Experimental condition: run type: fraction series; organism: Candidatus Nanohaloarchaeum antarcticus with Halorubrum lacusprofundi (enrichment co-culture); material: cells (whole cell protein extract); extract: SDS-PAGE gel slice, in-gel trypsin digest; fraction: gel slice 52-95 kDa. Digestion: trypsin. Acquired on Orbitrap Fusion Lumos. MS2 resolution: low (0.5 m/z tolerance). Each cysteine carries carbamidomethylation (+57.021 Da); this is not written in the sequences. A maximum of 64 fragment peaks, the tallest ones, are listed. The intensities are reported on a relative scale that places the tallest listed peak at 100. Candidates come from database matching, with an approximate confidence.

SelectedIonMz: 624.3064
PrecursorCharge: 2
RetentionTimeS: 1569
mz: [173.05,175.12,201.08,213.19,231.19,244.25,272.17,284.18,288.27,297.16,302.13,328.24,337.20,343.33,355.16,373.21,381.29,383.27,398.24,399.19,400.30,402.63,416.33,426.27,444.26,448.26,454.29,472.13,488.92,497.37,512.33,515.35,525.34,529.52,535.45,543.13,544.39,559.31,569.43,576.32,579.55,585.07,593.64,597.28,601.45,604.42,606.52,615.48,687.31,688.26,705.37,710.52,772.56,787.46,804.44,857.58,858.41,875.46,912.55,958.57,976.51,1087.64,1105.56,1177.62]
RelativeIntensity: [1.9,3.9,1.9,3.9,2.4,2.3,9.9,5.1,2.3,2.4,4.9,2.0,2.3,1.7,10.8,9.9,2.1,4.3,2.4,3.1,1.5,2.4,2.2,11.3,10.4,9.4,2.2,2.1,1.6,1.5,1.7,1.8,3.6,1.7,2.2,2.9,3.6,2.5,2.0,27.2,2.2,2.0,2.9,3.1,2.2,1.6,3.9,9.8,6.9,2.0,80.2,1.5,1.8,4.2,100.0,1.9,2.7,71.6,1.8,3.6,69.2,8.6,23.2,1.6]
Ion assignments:
| m/z | ion |
|---|---|
| 804.44 | y6 |
| 705.37 | y5 |
| 875.46 | y7 |
| 976.51 | y8 |
| 576.32 | y4 |
| 1105.56 | y9 |
| 426.27 | b5-H2O |
| 355.16 | b4-H2O |
| 444.26 | b5 |
| 272.17 | b3 |
| 373.21 | b4 |
| 615.48 | precursor-H2O++ |
| 448.26 | y3 |
| 1087.64 | y9-H2O |
| 687.31 | y5-H2O |
| 787.46 | y6-NH3 |
| 175.12 | y1 |
| 958.57 | y8-H2O |
| 525.34 | b6-H2O |
| 858.41 | y7-NH3 |
| 559.31 | y4-NH3 |
| 402.63 | y6++ |
| 288.27 | y2 |
| 244.25 | a3 |
| 416.33 | a5 |
Rank 1: AAETAVEQCLR, 99%
Mods: only the fixed ones
Formula: C50H86N16O19S
Monoisotopic mass: 1246.5976 Da
Measured neutral mass: 1246.598 Da
Order not fixed by the main ion series: none